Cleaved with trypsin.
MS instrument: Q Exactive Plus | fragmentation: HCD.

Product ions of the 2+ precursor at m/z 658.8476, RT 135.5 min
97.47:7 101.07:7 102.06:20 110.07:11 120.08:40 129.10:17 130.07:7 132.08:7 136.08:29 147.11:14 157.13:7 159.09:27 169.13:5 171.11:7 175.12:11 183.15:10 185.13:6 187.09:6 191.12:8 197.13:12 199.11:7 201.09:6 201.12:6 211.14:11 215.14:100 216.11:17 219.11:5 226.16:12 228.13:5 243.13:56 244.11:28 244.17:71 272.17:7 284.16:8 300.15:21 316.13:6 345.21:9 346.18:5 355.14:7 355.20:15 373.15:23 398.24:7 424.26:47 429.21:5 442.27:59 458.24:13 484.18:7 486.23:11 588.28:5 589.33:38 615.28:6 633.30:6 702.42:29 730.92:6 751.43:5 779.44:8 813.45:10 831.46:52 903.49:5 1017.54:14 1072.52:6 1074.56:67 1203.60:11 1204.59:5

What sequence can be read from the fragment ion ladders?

In neutral form, the 2+ precursor at m/z 658.8476 has a mass of 1315.681 Da.

Here is the y series, read from the C-terminus and starting from water plus a proton (19.018):
y1 147.11: +128.09 = K
y2 244.17: +97.06 = P
y3 345.21: +101.04 = T
y4 442.27: +97.06 = P
y5 589.33: +147.06 = F
y6 702.42: +113.09 = L/I
y7 831.46: +129.04 = E
y8 1017.54: +186.08 = W
y9 1074.56: +57.02 = G
y10 1203.60: +129.04 = E
The gap from the last y ion to the whole peptide (MH+) is 113.09, which corresponds to L/I

Start at 1.007 (a proton) and follow the b series from the N-terminus:
b2 243.13: +242.12 = a gap (could be E + L/I, or K + N, in either order)
b3 300.15: +57.02 = G
b4 486.23: +186.08 = W
b5 615.28: +129.05 = E

The spectrum is assigned to LEGWELFPTPK, calculated mass 1315.681 Da. Telling L from I takes more than these masses.

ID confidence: very high
Ion assignments:
- 147.11: y1+
- 244.17: y2+
- 345.21: y3+
- 442.27: y4+
- 589.33: y5+
- 702.42: y6+
- 831.46: y7+
- 1017.54: y8+
- 1074.56: y9+
- 1203.60: y10+
- 243.13: b2+
- 300.15: b3+
- 486.23: b4+
- 615.28: b5+
- 129.10: y1-H2O+
- 226.16: y2-H2O+
- 424.26: y4-H2O+
- 813.45: y7-H2O+
- 215.14: a2+
- 458.24: a4+
- 171.11: internal PT-CO
- 199.11: internal PT
- 216.11: internal GW-CO
- 244.11: internal GW
- 316.13: internal WE
- 346.18: internal FPT
- 355.14: internal EGW-H2O
- 373.15: internal EGW
- 429.21: internal WEL
- 102.06: Imm-E
- 120.08: Imm-F
- 159.09: Imm-W